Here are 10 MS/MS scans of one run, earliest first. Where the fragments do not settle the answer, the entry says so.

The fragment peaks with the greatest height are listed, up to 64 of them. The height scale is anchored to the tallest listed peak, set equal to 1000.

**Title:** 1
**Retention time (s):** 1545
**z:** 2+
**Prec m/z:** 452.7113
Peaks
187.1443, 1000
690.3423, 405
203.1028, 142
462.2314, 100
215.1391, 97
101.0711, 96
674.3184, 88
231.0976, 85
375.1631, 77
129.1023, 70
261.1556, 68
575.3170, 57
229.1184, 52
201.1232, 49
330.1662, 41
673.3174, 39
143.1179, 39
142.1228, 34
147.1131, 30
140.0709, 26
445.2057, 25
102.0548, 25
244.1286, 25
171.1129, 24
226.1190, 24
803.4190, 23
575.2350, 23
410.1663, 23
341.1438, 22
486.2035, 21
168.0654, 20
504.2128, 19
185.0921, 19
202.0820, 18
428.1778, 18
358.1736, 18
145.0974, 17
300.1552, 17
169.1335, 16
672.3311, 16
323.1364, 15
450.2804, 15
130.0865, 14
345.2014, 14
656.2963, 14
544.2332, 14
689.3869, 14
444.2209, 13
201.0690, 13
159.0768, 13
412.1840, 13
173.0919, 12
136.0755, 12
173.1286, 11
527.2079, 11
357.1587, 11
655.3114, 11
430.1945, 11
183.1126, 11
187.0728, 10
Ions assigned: y(1) +K (147.1131), y(3) +EC[+125.0477] (504.2128), y(5) +VA (674.3184), b(2) +TE (231.0976), b(3) +V (330.1662), y(1)-H2O (129.1023), y(1)-NH3 (130.0865), y(2)-H2O (357.1587), y(3)-H2O (486.2035), a(2) (203.1028), immonium E (102.0548)
Putative peptide: TEVAEC[+125.0477]K - 90%
Neutral mass: 903.408 Da

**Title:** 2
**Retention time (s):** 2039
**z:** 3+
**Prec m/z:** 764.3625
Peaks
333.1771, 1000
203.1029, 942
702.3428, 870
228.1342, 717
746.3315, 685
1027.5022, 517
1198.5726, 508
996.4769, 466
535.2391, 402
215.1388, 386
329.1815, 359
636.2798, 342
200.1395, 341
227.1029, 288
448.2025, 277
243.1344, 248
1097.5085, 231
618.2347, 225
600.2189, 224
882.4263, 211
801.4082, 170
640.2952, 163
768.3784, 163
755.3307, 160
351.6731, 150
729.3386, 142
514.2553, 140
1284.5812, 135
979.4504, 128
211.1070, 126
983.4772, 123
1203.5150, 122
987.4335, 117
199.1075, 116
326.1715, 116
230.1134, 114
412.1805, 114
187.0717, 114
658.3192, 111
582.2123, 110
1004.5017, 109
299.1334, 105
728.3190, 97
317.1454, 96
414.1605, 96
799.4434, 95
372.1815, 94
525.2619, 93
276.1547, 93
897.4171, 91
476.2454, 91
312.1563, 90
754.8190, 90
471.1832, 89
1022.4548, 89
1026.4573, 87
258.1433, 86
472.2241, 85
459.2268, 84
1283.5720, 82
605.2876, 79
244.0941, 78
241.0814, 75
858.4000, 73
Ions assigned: y(4) (476.2454), y(5) +E (605.2876), y(6) +P (702.3428), y(6)^2 (351.6731), y(7) +V (801.4082), y(9) +PE (1027.5022), y(9)^2 (514.2553), b(2) +LE (243.1344), y(2)-NH3 (258.1433), y(4)-NH3^2 (230.1134), a(2) (215.1388), internal PEV (326.1715)
Putative peptide: LEETK[+114.0429]EYQEPEVPESNQK - 90%
Modifications: a diglycine remnant of ubiquitin on K5 | Intensity explained: 21% | Bond coverage: 6 of 17 | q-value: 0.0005 | Neutral mass: 2290.066 Da

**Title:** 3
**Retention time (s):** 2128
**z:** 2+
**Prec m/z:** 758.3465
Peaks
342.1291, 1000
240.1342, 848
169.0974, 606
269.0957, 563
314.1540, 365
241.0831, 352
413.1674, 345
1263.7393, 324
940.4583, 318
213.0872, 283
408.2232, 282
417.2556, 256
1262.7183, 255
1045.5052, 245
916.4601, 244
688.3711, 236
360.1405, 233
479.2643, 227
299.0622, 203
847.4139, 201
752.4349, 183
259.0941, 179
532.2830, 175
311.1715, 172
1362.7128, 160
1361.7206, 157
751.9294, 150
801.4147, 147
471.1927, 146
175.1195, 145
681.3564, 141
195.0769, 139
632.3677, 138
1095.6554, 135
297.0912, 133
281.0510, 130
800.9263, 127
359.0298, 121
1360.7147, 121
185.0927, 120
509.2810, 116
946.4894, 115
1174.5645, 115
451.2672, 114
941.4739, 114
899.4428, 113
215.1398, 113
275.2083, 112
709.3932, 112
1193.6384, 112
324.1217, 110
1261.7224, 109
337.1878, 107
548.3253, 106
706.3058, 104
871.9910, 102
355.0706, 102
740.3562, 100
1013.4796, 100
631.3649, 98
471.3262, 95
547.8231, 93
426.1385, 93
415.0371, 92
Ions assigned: y(1) +R (175.1195), y(2) +K[+114.0429] (417.2556), y(3) +D (532.2830), y(5) +GV (688.3711), y(7) +NN (916.4601), y(8) +E (1045.5052), y(9) +E (1174.5645), b(3) +C[+125.0477]IE (471.1927), y(7)-NH3 (899.4428), a(2) (314.1540)
Putative peptide: C[+125.0477]IEENNGVDK[+114.0429]R - 60%; else C[+125.0477]LEENNGVDK[+114.0429]R - 25%
Neutral mass: 1514.678 Da

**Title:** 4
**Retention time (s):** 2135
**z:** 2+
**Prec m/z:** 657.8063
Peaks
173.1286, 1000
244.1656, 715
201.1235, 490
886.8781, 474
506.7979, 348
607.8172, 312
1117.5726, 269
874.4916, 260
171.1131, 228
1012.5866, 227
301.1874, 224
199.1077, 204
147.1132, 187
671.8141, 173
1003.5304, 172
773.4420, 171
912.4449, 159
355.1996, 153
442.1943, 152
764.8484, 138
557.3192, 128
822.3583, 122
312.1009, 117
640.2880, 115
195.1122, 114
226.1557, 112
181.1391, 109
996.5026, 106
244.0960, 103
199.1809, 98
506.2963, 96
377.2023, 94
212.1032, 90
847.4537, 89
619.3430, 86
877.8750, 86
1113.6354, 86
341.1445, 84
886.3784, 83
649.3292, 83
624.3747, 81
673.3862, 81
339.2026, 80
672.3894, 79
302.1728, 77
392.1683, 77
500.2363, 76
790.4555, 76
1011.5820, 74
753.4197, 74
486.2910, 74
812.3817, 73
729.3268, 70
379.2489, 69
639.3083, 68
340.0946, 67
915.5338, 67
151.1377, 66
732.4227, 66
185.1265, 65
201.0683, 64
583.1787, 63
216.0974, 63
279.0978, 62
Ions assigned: y(1) +K (147.1132), y(3) +TE (377.2023), y(4) +K[+114.0429] (619.3430), y(5) +L (732.4227), y(6) +D (847.4537), b(2) +[-17.0265]-QC[+125.0477] (340.0946), b(4) +QD (583.1787), a(2) (312.1009)
Putative peptide: [-17.0265]-QC[+125.0477]QDLK[+114.0429]TEK - 90%
Neutral mass: 1313.598 Da

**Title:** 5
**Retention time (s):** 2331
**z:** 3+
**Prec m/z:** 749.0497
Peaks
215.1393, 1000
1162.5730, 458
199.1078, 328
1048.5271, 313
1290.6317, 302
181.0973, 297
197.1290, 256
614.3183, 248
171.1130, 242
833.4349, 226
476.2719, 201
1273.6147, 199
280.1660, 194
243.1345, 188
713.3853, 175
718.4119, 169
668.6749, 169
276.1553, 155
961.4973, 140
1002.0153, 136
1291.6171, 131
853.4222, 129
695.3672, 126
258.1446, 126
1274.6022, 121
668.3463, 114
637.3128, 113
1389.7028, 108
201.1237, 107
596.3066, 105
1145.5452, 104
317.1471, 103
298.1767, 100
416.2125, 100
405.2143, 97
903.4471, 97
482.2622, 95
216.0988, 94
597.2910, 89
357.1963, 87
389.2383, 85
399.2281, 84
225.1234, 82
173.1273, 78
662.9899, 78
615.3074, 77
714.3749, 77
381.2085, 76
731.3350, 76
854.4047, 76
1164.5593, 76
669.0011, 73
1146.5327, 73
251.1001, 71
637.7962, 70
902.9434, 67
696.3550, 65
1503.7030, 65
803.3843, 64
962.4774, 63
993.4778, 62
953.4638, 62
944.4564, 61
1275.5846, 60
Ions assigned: y(2) +EK (276.1553), y(3) +I (389.2383), y(4) +S (476.2719), y(5) +K[+114.0429] (718.4119), y(6) +D (833.4349), y(7) +Q (961.4973), y(8) +S (1048.5271), y(9) +N (1162.5730), y(10) +Q (1290.6317), y(11) +V (1389.7028), y(14)^2 +TTN (853.4222), y(17)^2 +PTV (1002.0153), b(2) +EL (243.1345), y(2)-H2O (258.1446), y(9)-NH3 (1145.5452), y(10)-NH3 (1273.6147), b(2)-H2O (225.1234), a(2) (215.1393), internal PT-CO (171.1130), internal TV-CO (173.1273), internal PT-H2O (181.0973), internal PT (199.1078), internal TV (201.1237), internal TN (216.0988), internal PTV-H2O (280.1660), internal PTV (298.1767), internal TTN (317.1471), internal VTTN (416.2125), internal PTVTTN (614.3183)
Putative peptide: ELPTVTTNVQNSQDK[+114.0429]SIEK - 99%
Modifications: a diglycine remnant of ubiquitin on K15 | Intensity explained: 65% | Bond coverage: 12 of 18 | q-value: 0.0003 | Neutral mass: 2244.127 Da

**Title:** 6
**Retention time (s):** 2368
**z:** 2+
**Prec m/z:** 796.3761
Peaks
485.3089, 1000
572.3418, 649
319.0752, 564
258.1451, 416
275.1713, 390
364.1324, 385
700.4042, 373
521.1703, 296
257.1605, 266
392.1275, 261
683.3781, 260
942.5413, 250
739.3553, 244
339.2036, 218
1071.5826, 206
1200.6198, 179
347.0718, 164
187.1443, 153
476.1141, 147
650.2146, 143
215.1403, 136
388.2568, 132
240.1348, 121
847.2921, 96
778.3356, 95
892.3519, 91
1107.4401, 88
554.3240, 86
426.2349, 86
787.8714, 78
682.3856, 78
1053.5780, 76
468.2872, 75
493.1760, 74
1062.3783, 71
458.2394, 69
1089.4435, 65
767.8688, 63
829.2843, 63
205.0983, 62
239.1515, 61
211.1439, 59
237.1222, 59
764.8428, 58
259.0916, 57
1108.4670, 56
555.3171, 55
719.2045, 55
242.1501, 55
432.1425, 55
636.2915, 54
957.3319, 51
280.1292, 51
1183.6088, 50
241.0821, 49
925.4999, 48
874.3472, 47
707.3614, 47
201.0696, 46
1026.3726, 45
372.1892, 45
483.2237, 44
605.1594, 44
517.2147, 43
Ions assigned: y(2) +QK (275.1713), y(3) +L (388.2568), y(4) +P (485.3089), y(5) +S (572.3418), y(6) +Q (700.4042), y(7) +K[+114.0429] (942.5413), y(8) +E (1071.5826), y(9) +E (1200.6198), b(2) +C[+125.0477]Y (392.1275), b(3) +E (521.1703), b(4) +E (650.2146), b(5) +K[+114.0429] (892.3519), b(7) +QS (1107.4401), y(2)-H2O (257.1605), y(2)-NH3 (258.1451), y(4)-NH3 (468.2872), y(5)-H2O (554.3240), y(5)-NH3 (555.3171), y(6)-H2O (682.3856), y(6)-NH3 (683.3781), y(8)-H2O (1053.5780), y(9)-NH3 (1183.6088), b(5)-H2O (874.3472), b(7)-H2O (1089.4435), a(1) (201.0696), a(2) (364.1324), a(3) (493.1760), p-NH3^2 (787.8714), internal PL (211.1439), internal EE-H2O (241.0821), internal LQ (242.1501), internal EE (259.0916), internal PLQ (339.2036), internal EK[+114.0429] (372.1892), internal QSPL (426.2349), internal K[+114.0429]QS (458.2394)
Putative peptide: C[+125.0477]YEEK[+114.0429]QSPLQK - 90%
Neutral mass: 1590.738 Da

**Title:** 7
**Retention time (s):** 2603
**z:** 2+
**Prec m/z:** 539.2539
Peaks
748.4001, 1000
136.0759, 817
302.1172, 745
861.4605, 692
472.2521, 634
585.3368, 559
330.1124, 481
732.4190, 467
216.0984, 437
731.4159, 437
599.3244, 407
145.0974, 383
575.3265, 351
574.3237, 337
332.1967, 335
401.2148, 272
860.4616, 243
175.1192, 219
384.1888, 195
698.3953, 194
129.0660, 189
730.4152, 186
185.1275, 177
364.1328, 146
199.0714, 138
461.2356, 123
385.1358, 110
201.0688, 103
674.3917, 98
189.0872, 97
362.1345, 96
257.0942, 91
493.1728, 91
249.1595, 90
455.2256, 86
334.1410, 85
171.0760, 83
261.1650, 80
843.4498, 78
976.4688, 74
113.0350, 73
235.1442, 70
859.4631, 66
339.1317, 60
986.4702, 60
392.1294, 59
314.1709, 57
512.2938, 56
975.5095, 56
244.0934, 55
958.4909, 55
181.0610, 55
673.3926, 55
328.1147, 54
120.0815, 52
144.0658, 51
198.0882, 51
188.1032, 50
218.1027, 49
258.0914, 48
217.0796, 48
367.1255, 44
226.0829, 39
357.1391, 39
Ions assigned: y(1) +R (175.1192), y(3) +PE (401.2148), y(4) +A (472.2521), y(5) +I (585.3368), y(6) +Y (748.4001), b(2) +TC[+125.0477] (330.1124), b(3) +Y (493.1728), y(3)-NH3 (384.1888), y(4)-NH3 (455.2256), a(2) (302.1172), internal IA (185.1275), internal C[+125.0477]Y-CO (364.1328), internal C[+125.0477]Y (392.1294), immonium Y (136.0759)
Putative peptide: TC[+125.0477]YIAPER - 90%
Neutral mass: 1076.493 Da

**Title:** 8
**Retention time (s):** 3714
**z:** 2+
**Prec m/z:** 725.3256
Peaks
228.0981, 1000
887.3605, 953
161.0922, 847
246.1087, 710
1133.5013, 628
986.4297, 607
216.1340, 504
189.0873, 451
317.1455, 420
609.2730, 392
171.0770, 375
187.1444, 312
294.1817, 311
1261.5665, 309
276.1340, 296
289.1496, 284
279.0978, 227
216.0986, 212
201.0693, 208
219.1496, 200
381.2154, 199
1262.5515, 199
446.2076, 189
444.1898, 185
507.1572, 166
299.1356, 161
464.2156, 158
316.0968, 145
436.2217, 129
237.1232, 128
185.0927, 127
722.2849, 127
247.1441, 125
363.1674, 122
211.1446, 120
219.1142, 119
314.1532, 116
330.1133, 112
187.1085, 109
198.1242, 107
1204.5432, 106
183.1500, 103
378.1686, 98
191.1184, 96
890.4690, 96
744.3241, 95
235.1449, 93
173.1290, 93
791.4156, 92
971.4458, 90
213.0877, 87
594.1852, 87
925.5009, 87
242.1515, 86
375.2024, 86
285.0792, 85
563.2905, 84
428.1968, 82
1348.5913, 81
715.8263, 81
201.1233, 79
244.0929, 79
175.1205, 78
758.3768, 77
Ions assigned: y(2) +KF (294.1817), y(3) +S (381.2154), y(4) +C[+125.0477] (609.2730), y(6) +YD (887.3605), y(6)^2 (444.1898), y(7) +V (986.4297), y(8) +F (1133.5013), y(9) +A (1204.5432), y(10) +G (1261.5665), y(11) +S (1348.5913), b(2) +TS (189.0873), b(3) +G (246.1087), b(4) +A (317.1455), b(5) +F (464.2156), b(6) +V (563.2905), b(2)-H2O (171.0770), b(3)-H2O (228.0981), b(4)-H2O (299.1356), b(5)-H2O (446.2076), a(2) (161.0922), a(4) (289.1496), a(5) (436.2217), internal AF-CO (191.1184), internal SK-H2O (198.1242), internal SGA (216.0986), internal SK (216.1340), internal AF (219.1142), internal FV-CO (219.1496), internal FV (247.1441), internal GAF (276.1340), internal YD (279.0978), internal C[+125.0477]S (316.0968), internal SGAF (363.1674), internal GAFV (375.2024), internal VYD (378.1686), internal YDC[+125.0477] (507.1572), internal YDC[+125.0477]S (594.1852)
Putative peptide: TSGAFVYDC[+125.0477]SKF - 90%
Neutral mass: 1448.637 Da

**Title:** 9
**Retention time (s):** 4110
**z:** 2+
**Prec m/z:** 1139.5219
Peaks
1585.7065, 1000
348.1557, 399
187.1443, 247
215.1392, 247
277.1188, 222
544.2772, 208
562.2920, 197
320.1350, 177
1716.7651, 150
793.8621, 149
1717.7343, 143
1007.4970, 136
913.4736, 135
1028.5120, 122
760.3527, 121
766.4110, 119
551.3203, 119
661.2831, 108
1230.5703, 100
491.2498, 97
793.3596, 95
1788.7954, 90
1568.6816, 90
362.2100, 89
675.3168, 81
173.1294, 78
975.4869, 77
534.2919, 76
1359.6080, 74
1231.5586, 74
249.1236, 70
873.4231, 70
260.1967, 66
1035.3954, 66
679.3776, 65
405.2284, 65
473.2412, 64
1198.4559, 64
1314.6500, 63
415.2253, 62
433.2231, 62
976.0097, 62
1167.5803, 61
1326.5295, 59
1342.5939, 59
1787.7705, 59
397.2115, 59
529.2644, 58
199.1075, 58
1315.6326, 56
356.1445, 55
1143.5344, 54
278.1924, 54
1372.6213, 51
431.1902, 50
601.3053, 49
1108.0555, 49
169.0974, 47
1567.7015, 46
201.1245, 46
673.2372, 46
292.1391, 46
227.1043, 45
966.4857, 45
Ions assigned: y(2) +LK (260.1967), y(4) +YQ (551.3203), y(5) +Q (679.3776), y(6) +S (766.4110), y(7) +F (913.4736), y(8) +D (1028.5120), y(9) +D (1143.5344), y(10) +S (1230.5703), y(11) +E (1359.6080), y(13) +PE (1585.7065), y(13)^2 (793.3596), y(14) +M (1716.7651), y(15) +A (1787.7705), b(2) +TL (215.1392), b(3) +F (362.2100), b(4) +E (491.2498), b(5) +A (562.2920), y(4)-NH3 (534.2919), y(11)-NH3 (1342.5939), y(13)-H2O (1567.7015), y(13)-NH3 (1568.6816), b(4)-H2O (473.2412), b(5)-H2O (544.2772), b(6)-H2O (675.3168), a(2) (187.1443), internal PE-CO (199.1075), internal PE (227.1043), internal FE-CO (249.1236), internal FE (277.1188), internal FEA (348.1557), internal PEE (356.1445), internal PEESDD (673.2372), y(13)^2+i (793.8621)
Putative peptide: TLFEAMPEESDDFSQYQLK - 99%
Modifications: none | Intensity explained: 68% | Bond coverage: 14 of 18 | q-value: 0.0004 | Neutral mass: 2277.029 Da

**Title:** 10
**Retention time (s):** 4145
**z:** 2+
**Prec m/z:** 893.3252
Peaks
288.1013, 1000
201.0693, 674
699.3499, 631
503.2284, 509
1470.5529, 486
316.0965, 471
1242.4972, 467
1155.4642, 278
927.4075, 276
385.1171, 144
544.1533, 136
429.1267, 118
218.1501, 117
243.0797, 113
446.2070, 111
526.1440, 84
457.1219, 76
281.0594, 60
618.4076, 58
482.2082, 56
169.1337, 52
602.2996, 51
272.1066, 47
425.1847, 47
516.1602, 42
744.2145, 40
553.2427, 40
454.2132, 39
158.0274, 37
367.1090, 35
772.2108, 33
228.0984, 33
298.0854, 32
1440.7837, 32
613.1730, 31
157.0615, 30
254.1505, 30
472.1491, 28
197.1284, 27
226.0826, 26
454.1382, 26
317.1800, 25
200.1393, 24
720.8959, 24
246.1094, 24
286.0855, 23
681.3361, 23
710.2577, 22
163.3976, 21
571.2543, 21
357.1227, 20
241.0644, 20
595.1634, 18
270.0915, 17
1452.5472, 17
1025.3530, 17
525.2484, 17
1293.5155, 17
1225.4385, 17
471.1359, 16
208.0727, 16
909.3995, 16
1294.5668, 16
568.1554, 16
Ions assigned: y(2) +AK (218.1501), y(3) +C[+125.0477] (446.2070), y(4) +G (503.2284), y(5) +V (602.2996), y(6) +P (699.3499), y(7) +C[+125.0477] (927.4075), y(8) +C[+125.0477] (1155.4642), y(9) +S (1242.4972), y(10) +C[+125.0477] (1470.5529), b(2) +SC[+125.0477] (316.0965), b(3) +C[+125.0477] (544.1533), y(2)-H2O (200.1393), y(10)-H2O (1452.5472), b(2)-H2O (298.0854), b(3)-H2O (526.1440), b(4)-H2O (613.1730), a(2) (288.1013), a(3) (516.1602), internal PV-CO (169.1337), internal PV (197.1284), internal PVG (254.1505), internal GC[+125.0477] (286.0855), internal GC[+125.0477]A (357.1227), internal C[+125.0477]PV (425.1847), internal C[+125.0477]C[+125.0477]-CO (429.1267), internal C[+125.0477]C[+125.0477] (457.1219), internal C[+125.0477]PVG (482.2082), internal PVGC[+125.0477]A (553.2427), internal C[+125.0477]C[+125.0477]SC[+125.0477] (772.2108)
Putative peptide: SC[+125.0477]C[+125.0477]SC[+125.0477]C[+125.0477]PVGC[+125.0477]AK - 90%
Neutral mass: 1784.636 Da

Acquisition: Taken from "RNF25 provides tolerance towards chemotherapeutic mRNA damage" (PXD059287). The sample material stems from Homo sapiens. The study asks how cells tolerate RNA damage caused by the chemotherapeutic nucleoside analogue azacytidine, and identifies RNF25 as a resistance factor and GCN1/GCN2 as mediators of the integrated stress response. Triple-SILAC-labelled HAP1 cells of different genotypes (control AAVS, RNF25, GCN1 or GCN2 knockout) were treated with cytidine or azacytidine for 4 hours. Labels were pooled, and ubiquitylome (diGly) and phosphoproteome enrichments were analysed. Experimental condition: strain: HAP1; material: cells; dose: 5 µM; time: 4 hours; extract: diGly (ubiquitin remnant) peptide enrichment. The digest was prepared with trypsin. The peptide ions were fragmented by HCD; the mass spectrometer was Q Exactive Plus.